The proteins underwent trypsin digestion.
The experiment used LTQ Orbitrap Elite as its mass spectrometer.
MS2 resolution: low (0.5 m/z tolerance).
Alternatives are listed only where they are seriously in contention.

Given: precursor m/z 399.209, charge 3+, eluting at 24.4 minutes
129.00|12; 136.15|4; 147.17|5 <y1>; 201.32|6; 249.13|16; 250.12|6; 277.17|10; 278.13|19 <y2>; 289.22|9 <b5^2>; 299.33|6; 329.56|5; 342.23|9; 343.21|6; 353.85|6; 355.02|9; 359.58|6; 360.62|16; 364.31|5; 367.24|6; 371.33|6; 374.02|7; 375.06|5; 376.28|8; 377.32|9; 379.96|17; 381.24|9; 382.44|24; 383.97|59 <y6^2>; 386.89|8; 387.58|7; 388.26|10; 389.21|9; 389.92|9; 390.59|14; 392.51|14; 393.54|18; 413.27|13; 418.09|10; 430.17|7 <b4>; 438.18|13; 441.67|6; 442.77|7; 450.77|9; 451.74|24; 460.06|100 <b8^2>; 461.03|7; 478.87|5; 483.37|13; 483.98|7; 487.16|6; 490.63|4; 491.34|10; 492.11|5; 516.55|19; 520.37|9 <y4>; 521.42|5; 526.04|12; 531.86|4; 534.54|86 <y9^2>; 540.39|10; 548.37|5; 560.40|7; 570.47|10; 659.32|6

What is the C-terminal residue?
The residue is lysine (K).

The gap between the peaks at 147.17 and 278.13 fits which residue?
A gap of 130.96 fits methionine (M), residue mass 131.04.

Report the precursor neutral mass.
1194.605 Da. Working: subtract the proton mass 1.00728 from the m/z, then multiply by 3.

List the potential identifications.
KGEDFVKNMK
Certainty: near certain

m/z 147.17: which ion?
It is y1 at m/z 147.17: the last residue (K), charge 1+.

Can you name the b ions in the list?
b4, b5 and b8.

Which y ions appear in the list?
y1, y2, y4, y6 and y9.

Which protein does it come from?
Malate dehydrogenase, mitochondrial (Mdh2, P08249), residues 329 to 338.